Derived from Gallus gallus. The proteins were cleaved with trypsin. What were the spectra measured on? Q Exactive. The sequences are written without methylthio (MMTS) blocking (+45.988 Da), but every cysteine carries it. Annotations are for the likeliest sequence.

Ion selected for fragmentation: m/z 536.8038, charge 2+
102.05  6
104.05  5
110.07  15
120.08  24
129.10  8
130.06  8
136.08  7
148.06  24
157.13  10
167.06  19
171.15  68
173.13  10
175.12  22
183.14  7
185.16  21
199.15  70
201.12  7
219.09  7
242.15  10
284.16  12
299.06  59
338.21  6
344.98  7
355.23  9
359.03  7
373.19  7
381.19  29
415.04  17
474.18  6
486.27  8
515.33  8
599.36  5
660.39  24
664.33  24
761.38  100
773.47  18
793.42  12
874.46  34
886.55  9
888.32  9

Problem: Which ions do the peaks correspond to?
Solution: 171.15 [a2], 175.12 [y1], 381.19 [y6²⁺], 474.18 [int(LPCN)], 515.33 [y4], 664.33 [y5], 761.38 [y6], 874.46 [y7]

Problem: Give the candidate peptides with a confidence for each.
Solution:
1. VVLPCNLLR (99%)